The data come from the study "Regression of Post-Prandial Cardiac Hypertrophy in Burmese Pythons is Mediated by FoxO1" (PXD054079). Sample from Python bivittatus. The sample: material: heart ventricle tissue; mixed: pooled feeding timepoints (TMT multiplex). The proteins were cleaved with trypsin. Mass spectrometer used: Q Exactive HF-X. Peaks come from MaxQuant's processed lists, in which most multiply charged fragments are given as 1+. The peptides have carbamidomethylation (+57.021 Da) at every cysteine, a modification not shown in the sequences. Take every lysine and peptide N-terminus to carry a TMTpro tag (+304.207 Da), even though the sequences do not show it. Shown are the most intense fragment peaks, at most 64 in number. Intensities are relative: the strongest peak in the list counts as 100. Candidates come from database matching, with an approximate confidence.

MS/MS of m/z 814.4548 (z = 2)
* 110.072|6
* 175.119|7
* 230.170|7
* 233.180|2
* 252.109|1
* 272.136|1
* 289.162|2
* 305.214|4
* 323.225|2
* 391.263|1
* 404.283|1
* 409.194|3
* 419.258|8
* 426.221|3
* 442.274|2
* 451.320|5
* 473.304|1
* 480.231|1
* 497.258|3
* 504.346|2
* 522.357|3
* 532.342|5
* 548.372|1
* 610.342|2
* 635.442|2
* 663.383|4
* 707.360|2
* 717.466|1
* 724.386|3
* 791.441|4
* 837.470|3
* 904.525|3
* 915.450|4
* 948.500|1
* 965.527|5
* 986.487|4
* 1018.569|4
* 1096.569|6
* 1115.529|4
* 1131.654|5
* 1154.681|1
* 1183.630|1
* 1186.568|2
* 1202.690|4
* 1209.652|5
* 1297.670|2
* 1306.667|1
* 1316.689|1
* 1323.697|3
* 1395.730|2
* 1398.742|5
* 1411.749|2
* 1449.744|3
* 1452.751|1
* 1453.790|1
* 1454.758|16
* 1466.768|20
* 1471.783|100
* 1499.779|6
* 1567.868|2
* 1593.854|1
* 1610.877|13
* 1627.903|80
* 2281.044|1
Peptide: NLMQLNLAHNR - 99%
Precursor error: +0.1 ppm; Explained intensity: 44%; Bond coverage: 10 of 10; Organism: Python bivittatus; Neutral mass: 1626.895 Da; Residues the ladder does not order: none
Fragment ions: 1627.903 precursor, 419.258 b1, 175.119 y1, 1096.569 y9, 110.072 imm H, 532.342 b2, 1209.652 y10, 1131.654 b7, 965.527 y8, 791.441 b4, 305.214 cleaved tag, 1202.690 b8, 663.383 b3, 1018.569 b6, 497.258 y4, 837.470 y7, 409.194 y3-NH3, 724.386 y6, 904.525 b5, 426.221 y3, 289.162 y2, 504.346 a2, 707.360 y6-NH3, 610.342 y5, 272.136 y2-NH3, 480.231 y4-NH3, 1453.790 b10, 391.263 a1, 948.500 y8-NH3